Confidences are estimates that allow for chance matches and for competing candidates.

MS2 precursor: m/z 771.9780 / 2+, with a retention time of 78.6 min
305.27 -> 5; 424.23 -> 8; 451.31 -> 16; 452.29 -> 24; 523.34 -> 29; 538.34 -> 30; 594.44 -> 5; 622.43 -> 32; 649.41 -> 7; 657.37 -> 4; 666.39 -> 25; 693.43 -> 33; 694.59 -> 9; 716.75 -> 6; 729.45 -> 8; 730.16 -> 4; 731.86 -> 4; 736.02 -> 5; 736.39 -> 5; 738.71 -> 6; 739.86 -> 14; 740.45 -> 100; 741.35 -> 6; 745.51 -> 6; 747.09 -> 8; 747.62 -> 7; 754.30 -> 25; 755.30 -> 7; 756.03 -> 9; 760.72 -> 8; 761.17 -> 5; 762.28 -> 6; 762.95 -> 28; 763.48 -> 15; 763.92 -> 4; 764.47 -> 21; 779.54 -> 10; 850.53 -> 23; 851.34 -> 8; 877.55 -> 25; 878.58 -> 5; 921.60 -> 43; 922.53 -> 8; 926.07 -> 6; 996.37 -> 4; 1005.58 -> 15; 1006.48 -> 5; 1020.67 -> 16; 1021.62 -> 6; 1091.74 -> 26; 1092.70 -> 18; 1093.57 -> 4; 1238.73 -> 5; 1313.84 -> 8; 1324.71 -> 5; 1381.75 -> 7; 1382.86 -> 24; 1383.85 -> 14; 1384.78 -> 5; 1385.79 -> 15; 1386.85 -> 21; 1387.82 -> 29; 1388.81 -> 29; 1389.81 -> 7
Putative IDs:
- [TMTpro]-FAVAALQSK[TMTpro] (very high, 99%)
Mods: a TMTpro tag on the N-terminus and a TMTpro tag on K9 | Chemical formula: C59[13C]14H121N13[15N]4O18 | Precursor mass error: -0.8 ppm | Bonds covered: 8 of 8 | Source protein: ORC ubiquitin ligase 1 (OBI1, Q5W0B1) | Position in protein: 217-225 | Observed mass: 1541.941 Da | Order not fixed by the main ion series: none
Interpreted peaks: a1 at 424.23, y1 at 451.31, b1 at 452.29, b2 at 523.34, y2 at 538.34, a3 at 594.44, b3 at 622.43, y3-NH3 at 649.41, y3 at 666.39, b4 at 693.43, b4 13C at 694.59, a5 at 736.39, precursor-H2O^2 at 762.95, b5 at 764.47, y4 at 779.54, y5 at 850.53, y5 13C at 851.34, b6 at 877.55, b6 13C at 878.58, y6 at 921.60, y6 13C at 922.53, b7 at 1005.58, b7 13C at 1006.48, y7 at 1020.67, y7 13C at 1021.62, y8 at 1091.74

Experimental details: Species sampled: Homo sapiens. The sample: strain: Ramos; material: cells; extract: streptavidin enrichment of probe-labelled proteins (protein-directed ABPP); method: TMT multiplex, MS3, Orbitrap; multiplexed conditions: DMSO or competitors FWG-1A, FWG-1B, FWG-2A, FWG-2B (50 µM, 3 h) followed by alkyne probes FWG-3A, FWG-3B, FWG-4A, FWG-4B (10 µM, 1 h); fraction: 01. Digestion was done with trypsin. Frag. method: CID. MS2 resolution: low (0.5 m/z tolerance).